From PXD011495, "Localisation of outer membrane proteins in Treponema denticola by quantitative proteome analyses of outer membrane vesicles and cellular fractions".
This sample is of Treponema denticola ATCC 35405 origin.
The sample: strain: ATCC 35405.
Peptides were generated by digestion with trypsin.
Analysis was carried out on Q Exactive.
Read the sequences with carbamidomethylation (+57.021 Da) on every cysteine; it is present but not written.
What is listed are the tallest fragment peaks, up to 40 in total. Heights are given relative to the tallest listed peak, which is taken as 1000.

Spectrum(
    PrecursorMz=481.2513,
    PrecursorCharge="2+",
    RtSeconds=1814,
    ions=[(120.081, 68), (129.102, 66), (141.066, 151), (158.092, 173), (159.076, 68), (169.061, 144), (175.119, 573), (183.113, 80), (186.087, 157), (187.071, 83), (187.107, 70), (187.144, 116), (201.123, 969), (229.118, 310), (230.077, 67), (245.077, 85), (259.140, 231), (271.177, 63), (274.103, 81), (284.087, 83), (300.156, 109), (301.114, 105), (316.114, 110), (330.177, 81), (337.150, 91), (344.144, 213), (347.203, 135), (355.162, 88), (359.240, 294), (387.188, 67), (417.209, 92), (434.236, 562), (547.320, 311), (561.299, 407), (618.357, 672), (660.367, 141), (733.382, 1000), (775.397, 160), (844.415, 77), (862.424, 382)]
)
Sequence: VEDALSATR, 99%
PTMs: none
Chemical formula: C39H68N12O16
Explained intensity: 74%
Protein match: Chaperonin GroEL (groEL, Q73NH7)
Organism: Treponema denticola
Precursor neutral mass: 960.488 Da
Order not fixed by the main ion series: A7-T8
Peak labels: 141.066 internal SA-H2O, 158.092 y(1)-NH3, 159.076 internal SA, 175.119 y(1), 187.071 internal DA, 201.123 a(2), 229.118 b(2), 245.077 internal ED, 259.140 y(2)-NH3, 300.156 internal DAL, 316.114 internal EDA, 330.177 y(3)-NH3, 344.144 b(3), 347.203 y(3), 387.188 internal DALS, 417.209 y(4)-NH3, 434.236 y(4), 547.320 y(5), 618.357 y(6), 733.382 y(7), 844.415 y(8)-H2O, 862.424 y(8)